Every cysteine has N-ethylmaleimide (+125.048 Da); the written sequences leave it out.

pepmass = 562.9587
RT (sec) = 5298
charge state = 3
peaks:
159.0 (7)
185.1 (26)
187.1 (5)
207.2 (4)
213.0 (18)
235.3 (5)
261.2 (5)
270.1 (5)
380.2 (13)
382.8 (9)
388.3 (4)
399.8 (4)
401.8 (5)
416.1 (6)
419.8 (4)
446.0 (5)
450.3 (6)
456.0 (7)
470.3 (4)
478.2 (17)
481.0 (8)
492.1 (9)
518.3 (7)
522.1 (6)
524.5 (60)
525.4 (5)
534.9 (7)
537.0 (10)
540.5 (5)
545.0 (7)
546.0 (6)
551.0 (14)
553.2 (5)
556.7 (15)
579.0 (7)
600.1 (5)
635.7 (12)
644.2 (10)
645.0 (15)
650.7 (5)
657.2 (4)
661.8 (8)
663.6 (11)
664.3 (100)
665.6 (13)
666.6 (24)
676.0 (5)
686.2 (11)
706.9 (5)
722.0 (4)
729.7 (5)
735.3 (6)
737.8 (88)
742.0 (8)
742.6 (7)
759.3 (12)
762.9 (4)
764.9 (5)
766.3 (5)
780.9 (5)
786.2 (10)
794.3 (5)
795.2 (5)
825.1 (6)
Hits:
- DPFGIRPLFYGYNK - 99%
PTMs: none | Calculated mass: 1685.8566 Da | Bonds covered: 8 of 13 | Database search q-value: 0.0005 | Neutral mass: 1685.854 Da | Order taken from the database: I5-R6, P7-F9, G11-Y12, N13-K14
Matched peaks:
| m/z | ion |
|---|---|
| 213.0 | b2 |
| 261.2 | y2 |
| 481.0 | y4 |
| 522.1 | b9++ |
| 524.5 | y13+++ |
| 635.7 | y10++ |
| 644.2 | y5 |
| 664.3 | y11++ |
| 686.2 | b6 |
| 737.8 | y12++ |
| 786.2 | y13++ |

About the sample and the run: Proteins were proteolysed with trypsin. Fragmentation: HCD; instrument: Orbitrap Fusion Lumos. Fragment m/z values are accurate only to about 0.5.